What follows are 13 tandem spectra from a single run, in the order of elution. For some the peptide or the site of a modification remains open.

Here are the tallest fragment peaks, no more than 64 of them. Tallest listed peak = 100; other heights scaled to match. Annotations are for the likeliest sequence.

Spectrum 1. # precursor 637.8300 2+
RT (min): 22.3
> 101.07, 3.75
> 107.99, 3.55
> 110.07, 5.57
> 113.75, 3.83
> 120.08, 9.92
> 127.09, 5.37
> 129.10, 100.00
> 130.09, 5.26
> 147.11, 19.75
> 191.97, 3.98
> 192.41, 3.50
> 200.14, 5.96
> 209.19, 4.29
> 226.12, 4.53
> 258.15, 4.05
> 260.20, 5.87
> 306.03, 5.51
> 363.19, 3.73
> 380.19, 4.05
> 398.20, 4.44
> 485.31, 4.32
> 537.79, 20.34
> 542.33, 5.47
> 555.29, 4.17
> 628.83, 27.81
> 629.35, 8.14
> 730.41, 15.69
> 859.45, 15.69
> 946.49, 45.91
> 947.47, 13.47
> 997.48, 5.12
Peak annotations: 147.11 y1 +K; 260.20 y2 +I; 485.31 y4 +PQ; 542.33 y5 +G; 730.41 y7 +TS; 859.45 y8 +E; 946.49 y9 +S; 537.79 y10(2+) +K; 129.10 y1-H2O; 130.09 y1-NH3; 398.20 b4-H2O; 997.48 b10-H2O; 628.83 p-H2O(2+); 200.14 int AK; 226.12 int PQ; 101.07 Imm-Q
Match: EAKSETSGPQIK
How sure: 90%
Calculated mass: 1273.6514 Da | Matched intensity: 78% | Backbone bonds with an ion: 8 of 11 | Protein: Nuclear migration protein nudC (NUDC, Q9Y266) | Observed mass: 1273.645 Da

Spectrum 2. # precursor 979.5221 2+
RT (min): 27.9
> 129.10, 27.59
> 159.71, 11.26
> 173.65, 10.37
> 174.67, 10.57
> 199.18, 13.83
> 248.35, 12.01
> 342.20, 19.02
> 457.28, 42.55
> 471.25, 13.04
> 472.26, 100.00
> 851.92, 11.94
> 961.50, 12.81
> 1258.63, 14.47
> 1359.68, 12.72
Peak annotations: 457.28 y4; 1258.63 y11; 1359.68 y12 +T; 342.20 b3 +IID; 471.25 b4 +E; 129.10 y1-H2O; 199.18 a2
Match: IIDEKTGVIEHEHPVNK
How sure: 90%
Calculated mass: 1957.0269 Da | Matched intensity: 46% | Backbone bonds with an ion: 5 of 16 | Protein: Disabled homolog 2 (DAB2, P98082) | Observed mass: 1957.030 Da

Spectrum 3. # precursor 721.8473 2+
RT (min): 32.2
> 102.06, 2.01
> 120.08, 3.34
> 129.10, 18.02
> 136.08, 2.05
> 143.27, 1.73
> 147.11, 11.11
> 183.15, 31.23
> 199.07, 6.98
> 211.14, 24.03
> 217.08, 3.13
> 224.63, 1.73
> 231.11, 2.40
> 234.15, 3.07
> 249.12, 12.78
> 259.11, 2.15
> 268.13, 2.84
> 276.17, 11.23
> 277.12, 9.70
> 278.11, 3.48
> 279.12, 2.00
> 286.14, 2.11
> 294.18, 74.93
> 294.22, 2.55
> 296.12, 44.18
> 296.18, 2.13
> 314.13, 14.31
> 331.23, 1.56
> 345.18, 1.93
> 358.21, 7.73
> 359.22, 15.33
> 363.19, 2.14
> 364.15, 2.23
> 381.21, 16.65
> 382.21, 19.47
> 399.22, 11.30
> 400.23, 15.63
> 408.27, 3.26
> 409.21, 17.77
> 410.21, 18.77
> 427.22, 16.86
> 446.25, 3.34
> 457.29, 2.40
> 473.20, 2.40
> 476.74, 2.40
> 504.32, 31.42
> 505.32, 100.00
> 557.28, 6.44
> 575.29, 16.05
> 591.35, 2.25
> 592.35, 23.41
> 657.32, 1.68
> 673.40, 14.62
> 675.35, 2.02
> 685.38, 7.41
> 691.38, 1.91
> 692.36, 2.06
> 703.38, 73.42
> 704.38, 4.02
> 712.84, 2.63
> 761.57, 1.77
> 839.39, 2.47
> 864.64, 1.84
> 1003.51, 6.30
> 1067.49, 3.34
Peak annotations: 147.11 y1 +K; 234.15 y2 +S; 363.19 y3 +E; 692.36 y6 +NSK; 839.39 y7 +M[+15.9949]; 476.74 y8(2+) +L; 1067.49 y9 +D; 657.32 y11(2+) +FV; 277.12 b2 +EF; 129.10 y1-H2O; 345.18 y3-H2O; 1003.51 y9-CH4SO; 259.11 b2-H2O; 473.20 b4-H2O; 102.06 a1; 249.12 a2; 712.84 p-H2O(2+); 120.08 Imm-F
Match: EFVDLM[+15.9949]NSKESK
How sure: 90%
Calculated mass: 1441.6759 Da | Matched intensity: 12% | Backbone bonds with an ion: 9 of 11 | Protein: Gamma-butyrobetaine dioxygenase (BBOX1, O75936) | Observed mass: 1441.680 Da

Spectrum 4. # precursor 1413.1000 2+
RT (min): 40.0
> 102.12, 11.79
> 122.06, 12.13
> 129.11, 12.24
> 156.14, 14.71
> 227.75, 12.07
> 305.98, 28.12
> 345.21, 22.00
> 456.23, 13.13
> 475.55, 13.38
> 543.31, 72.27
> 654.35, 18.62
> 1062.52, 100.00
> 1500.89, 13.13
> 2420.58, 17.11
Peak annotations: 345.21 y3 +PTK; 543.31 y5 +PT; 1062.52 y9; 654.35 y6-NH3
Match: GSGTEEANEDMEEQQQPMYQPTPTK
How sure: 60%
Alternatives: none of these (confidence 40%)
Observed mass: 2824.185 Da

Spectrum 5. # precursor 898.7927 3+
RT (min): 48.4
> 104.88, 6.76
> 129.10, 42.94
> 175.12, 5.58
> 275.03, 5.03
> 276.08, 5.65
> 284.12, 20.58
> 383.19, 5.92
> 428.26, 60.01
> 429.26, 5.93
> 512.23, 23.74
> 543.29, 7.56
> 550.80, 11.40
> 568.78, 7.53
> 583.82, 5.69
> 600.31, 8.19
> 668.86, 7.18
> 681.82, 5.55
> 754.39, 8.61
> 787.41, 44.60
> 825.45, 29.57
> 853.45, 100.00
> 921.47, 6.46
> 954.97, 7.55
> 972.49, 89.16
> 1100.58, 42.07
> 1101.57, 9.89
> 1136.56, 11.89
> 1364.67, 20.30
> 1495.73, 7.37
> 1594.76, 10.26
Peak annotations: 175.12 y1 +R; 428.26 y4 +VGP; 787.41 y7 +PFD; 972.49 y9 +GQ; 1100.58 y10 +K; 550.80 y10(2+); 921.47 y17(2+); 543.29 b5; 600.31 b6 +G; 754.39 b8 +PG; 853.45 b9 +V; 1136.56 b12 +PGE; 568.78 b12(2+); 1364.67 b14 +VE; 1495.73 b15 +M; 825.45 a9; 284.12 int PGE; 383.19 int VPGE; 512.23 int PGEVE
Match: RTEGVGPGVPGEVEMVKGQPFDVGPR
How sure: 90%
Calculated mass: 2693.3595 Da | Matched intensity: 82% | Backbone bonds with an ion: 12 of 25 | Protein: Mitogen-activated protein kinase 3 (MAPK3, P27361) | Observed mass: 2693.356 Da

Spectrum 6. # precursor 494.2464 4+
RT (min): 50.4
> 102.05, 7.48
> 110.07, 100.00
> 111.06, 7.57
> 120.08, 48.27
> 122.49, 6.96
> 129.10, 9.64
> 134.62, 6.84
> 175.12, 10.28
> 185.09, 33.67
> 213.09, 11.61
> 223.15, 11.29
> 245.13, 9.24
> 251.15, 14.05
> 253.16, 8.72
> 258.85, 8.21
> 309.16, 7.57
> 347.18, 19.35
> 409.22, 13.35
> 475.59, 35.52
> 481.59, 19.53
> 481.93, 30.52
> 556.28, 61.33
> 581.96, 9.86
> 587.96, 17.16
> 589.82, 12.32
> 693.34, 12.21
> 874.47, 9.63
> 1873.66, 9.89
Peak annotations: 175.12 y1 +R; 409.22 y3 +FS; 556.28 y4 +F; 693.34 y5 +H; 347.18 y5(2+); 481.59 y11(3+); 587.96 y14(3+) +GFD; 213.09 b2 +DP; 245.13 y2-NH3; 185.09 a2; 102.05 Imm-E; 110.07 Imm-H; 120.08 Imm-F; 481.93 y11(3+) iso1
Match: DPGFDLRLEHTHFFSR
How sure: 90%
Calculated mass: 1972.9544 Da | Matched intensity: 71% | Backbone bonds with an ion: 6 of 15 | Protein: Ester hydrolase C11orf54 (C11orf54, Q9H0W9) | Observed mass: 1972.956 Da

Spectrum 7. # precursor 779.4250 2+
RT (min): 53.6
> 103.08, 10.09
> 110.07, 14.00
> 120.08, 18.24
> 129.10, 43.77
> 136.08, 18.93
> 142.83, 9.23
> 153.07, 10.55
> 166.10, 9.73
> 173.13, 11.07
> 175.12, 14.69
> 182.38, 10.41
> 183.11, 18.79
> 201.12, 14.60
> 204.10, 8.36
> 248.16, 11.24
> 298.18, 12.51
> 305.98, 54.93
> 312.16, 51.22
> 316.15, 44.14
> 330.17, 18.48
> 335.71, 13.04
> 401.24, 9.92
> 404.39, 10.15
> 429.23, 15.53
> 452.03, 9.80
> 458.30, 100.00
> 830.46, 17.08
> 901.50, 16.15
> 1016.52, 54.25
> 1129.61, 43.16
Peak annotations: 248.16 y2 +TK; 458.30 y4 +PL; 830.46 y8; 901.50 y9 +A; 1016.52 y10 +D; 1129.61 y11 +L; 201.12 b2 +IS; 330.17 b3 +E; 429.23 b4 +V; 129.10 y1-H2O; 183.11 b2-H2O; 312.16 b3-H2O; 173.13 a2; 401.24 a4; 316.15 int SEV
Match: ISEVLDAGTVDPLTK
How sure: 99%
Calculated mass: 1556.8298 Da | Matched intensity: 68% | Backbone bonds with an ion: 8 of 14 | Protein: Serpin B8 (SERPINB8, P50452) | Observed mass: 1556.835 Da

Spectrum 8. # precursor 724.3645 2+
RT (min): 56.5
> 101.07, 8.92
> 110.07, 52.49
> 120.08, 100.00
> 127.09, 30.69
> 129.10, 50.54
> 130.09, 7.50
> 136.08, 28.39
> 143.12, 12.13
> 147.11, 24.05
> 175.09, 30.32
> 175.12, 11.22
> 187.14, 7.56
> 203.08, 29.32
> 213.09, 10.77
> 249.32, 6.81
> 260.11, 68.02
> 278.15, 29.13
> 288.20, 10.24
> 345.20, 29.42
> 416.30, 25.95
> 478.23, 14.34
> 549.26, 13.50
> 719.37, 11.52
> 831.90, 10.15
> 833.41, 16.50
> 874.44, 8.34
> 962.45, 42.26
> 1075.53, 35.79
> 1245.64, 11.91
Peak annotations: 147.11 y1 +K; 278.15 y2 +M; 478.23 y4 +AE; 549.26 y5 +A; 719.37 y7 +GL; 833.41 y8 +N; 962.45 y9 +E; 1075.53 y10 +L; 1245.64 y12 +GL; 203.08 b2 +AM; 260.11 b3 +G; 129.10 y1-H2O; 130.09 y1-NH3; 175.09 a2
Match: AMGLLENGLAAEMK
How sure: 90%
Calculated mass: 1446.7211 Da | Matched intensity: 52% | Backbone bonds with an ion: 10 of 13 | Protein: Barttin (BSND, Q8WZ55) | Observed mass: 1446.714 Da

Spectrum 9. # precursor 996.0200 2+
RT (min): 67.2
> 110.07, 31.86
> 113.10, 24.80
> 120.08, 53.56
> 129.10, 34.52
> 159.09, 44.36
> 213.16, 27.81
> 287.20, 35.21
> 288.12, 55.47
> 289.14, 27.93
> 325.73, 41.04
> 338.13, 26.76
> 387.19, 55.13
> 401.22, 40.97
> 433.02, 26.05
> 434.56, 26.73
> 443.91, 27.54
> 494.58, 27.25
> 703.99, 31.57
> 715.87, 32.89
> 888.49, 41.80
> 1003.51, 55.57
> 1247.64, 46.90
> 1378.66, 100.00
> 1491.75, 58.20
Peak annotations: 888.49 y8; 1003.51 y9 +D; 1247.64 y11 +ML; 1378.66 y12 +M; 1491.75 y13 +I; 288.12 b3 +TAD; 387.19 b4 +V; 213.16 int VI
Match: TADVIIMMLDATKGEVQR
How sure: 90%
Calculated mass: 1990.0227 Da | Matched intensity: 45% | Backbone bonds with an ion: 7 of 17 | Protein: Developmentally-regulated GTP-binding protein 2 (DRG2, P55039) | Observed mass: 1990.025 Da

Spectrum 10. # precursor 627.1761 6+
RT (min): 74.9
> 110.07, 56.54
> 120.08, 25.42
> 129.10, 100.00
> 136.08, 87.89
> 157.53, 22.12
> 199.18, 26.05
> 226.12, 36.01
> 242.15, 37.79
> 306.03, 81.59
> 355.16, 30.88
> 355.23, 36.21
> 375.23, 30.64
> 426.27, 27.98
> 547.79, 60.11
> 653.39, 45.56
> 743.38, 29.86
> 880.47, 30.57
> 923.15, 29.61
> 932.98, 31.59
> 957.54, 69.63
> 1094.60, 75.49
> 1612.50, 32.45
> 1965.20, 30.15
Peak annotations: 375.23 y3 +SLR; 957.54 y8; 1094.60 y9 +H; 547.79 y9(2+); 932.98 y15(2+); 923.15 y23(3+); 242.15 b2 +QL; 355.23 b3 +L; 653.39 b6 +LAN; 226.12 int PQ; 355.16 int PQE; 426.27 int LLQA; 110.07 Imm-H; 120.08 Imm-F; 136.08 Imm-Y
Match: QLLLANLPQELLQAYGKDYIEHLHGQFLHSLR
How sure: 90%
Calculated mass: 3757.0104 Da | Matched intensity: 66% | Backbone bonds with an ion: 8 of 31 | Protein: 11-beta-hydroxysteroid dehydrogenase type 2 (HSD11B2, P80365) | Observed mass: 3757.013 Da

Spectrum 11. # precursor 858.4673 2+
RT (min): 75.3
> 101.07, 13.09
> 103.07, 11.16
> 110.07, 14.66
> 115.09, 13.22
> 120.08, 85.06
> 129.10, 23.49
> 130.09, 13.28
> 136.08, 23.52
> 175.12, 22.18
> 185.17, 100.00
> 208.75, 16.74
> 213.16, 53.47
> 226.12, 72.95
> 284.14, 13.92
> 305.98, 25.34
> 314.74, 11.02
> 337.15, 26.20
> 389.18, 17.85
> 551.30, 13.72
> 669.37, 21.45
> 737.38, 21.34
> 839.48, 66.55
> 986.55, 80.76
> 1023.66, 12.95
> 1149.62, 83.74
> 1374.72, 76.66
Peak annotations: 175.12 y1 +R; 669.37 y5; 839.48 y7 +GL; 986.55 y8 +F; 1149.62 y9 +Y; 1374.72 y11 +PQ; 213.16 b2 +VI; 185.17 a2; 226.12 int PQ; 389.18 int PQY; 101.07 Imm-Q; 120.08 Imm-F; 136.08 Imm-Y
Match: VIEPQYFGLAYLFR
How sure: 90%
Calculated mass: 1714.9083 Da | Matched intensity: 77% | Backbone bonds with an ion: 7 of 13 | Protein: Leucine-rich PPR motif-containing protein, mitochondrial (LRPPRC, P42704) | Observed mass: 1714.920 Da

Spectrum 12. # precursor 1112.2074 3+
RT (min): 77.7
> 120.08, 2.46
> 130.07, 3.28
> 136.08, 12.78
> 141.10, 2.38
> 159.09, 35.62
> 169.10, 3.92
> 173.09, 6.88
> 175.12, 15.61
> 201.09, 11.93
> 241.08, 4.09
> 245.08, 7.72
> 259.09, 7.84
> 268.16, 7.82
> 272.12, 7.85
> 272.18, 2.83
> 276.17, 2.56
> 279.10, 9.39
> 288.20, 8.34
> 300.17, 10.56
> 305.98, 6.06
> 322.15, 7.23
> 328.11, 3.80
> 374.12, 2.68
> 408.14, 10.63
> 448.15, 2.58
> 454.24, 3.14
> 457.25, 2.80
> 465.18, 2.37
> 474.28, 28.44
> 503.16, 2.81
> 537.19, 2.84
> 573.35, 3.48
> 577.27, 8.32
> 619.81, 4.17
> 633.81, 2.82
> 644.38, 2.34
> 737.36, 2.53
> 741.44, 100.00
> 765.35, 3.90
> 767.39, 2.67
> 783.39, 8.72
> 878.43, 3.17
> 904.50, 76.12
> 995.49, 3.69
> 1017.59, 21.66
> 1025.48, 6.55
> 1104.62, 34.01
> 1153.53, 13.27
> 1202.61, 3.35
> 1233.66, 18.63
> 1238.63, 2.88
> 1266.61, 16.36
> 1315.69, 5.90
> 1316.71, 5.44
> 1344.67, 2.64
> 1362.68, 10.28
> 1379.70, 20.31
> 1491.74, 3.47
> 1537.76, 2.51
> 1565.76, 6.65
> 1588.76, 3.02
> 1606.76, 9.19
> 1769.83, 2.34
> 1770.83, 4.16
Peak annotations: 175.12 y1 +R; 288.20 y2 +L; 474.28 y3 +W; 573.35 y4 +V; 644.38 y5 +A; 741.44 y6 +P; 904.50 y7 +Y; 1017.59 y8 +L; 1104.62 y9 +S; 1233.66 y10 +E; 1491.74 y12 +EE; 1606.76 y13 +D; 1769.83 y14 +Y; 201.09 b2 +AE; 272.12 b3 +A; 765.35 b8; 878.43 b9 +L; 1025.48 b10 +M[+15.9949]; 1153.53 b11 +Q; 577.27 b11(2+); 1266.61 b12 +I; 633.81 b12(2+); 1379.70 b13 +L; 1565.76 b14 +W; 783.39 b14(2+); 457.25 y3-NH3; 1344.67 y11-H2O; 1588.76 y13-H2O; 1202.61 b12-CH4SO; 1315.69 b13-CH4SO; 1362.68 b13-NH3; 173.09 a2; 737.36 a8; 141.10 int PA-CO; 169.10 int PA; 241.08 int EE-H2O; 245.08 int DE; 259.09 int EE; 268.16 int PAV; 272.18 int LW-CO; 279.10 int YD; 300.17 int LW; 374.12 int DEE; 408.14 int YDE; 465.18 int WYD; 503.16 int DEEE; 136.08 Imm-Y; 159.09 Imm-W; 1770.83 y14 iso1
Match: AEALDGAHLM[+15.9949]QILWYDEEESLYPAVWLR
How sure: 99%
Calculated mass: 3333.6016 Da | Matched intensity: 92% | Backbone bonds with an ion: 21 of 27 | Protein: Gamma-butyrobetaine dioxygenase (BBOX1, O75936) | Observed mass: 3333.600 Da

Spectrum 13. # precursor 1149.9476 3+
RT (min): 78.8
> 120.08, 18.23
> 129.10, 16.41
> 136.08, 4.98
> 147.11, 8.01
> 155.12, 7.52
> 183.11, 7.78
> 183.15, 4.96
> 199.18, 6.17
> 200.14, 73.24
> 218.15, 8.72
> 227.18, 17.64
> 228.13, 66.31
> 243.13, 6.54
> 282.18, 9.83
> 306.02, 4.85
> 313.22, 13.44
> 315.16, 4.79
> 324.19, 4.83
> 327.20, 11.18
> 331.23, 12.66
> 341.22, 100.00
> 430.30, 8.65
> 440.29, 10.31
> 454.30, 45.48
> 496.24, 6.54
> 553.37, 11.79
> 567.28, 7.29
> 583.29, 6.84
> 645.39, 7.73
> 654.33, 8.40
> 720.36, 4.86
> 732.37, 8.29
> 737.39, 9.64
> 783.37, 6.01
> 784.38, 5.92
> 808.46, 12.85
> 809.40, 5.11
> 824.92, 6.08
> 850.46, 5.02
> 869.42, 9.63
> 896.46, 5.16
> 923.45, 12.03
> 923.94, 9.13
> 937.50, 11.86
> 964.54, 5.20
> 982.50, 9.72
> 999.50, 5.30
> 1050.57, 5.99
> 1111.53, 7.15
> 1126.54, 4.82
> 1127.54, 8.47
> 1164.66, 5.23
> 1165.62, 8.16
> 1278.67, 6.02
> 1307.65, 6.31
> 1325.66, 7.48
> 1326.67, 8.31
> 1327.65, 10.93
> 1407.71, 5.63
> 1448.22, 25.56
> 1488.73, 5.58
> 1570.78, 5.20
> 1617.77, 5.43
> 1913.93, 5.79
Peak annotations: 147.11 y1 +K; 218.15 y2 +A; 331.23 y3 +L; 430.30 y4 +V; 645.39 y6 +SQ; 808.46 y7 +Y; 937.50 y8 +E; 1050.57 y9 +I; 1307.65 y22(2+); 1448.22 y25(2+) +PIA; 228.13 b2 +NI; 341.22 b3 +L; 454.30 b4 +L; 553.37 b5 +V; 129.10 y1-H2O; 324.19 b3-NH3; 200.14 a2; 313.22 a3; 199.18 int IL-CO; 227.18 int IL; 243.13 int IE; 282.18 int PIA; 315.16 int SQV; 120.08 Imm-F; 136.08 Imm-Y
Match: NILLVPIAFTSDHIETLYELDIEYSQVLAK
How sure: 99%
Calculated mass: 3446.8225 Da | Matched intensity: 65% | Backbone bonds with an ion: 13 of 29 | Protein: Ferrochelatase, mitochondrial (FECH, P22830) | Observed mass: 3446.821 Da

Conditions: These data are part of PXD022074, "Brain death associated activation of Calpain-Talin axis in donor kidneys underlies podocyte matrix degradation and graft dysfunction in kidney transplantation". Sample organism: Homo sapiens. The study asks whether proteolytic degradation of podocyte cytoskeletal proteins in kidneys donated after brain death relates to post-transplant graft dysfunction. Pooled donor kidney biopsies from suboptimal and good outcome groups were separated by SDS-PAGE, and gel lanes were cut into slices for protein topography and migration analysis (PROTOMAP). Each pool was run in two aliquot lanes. Experimental condition: run type: fraction series; material: kidney cortex biopsy, pooled; fraction: gel slice 15. Protease for the digest: trypsin. MS instrument: Q Exactive HF.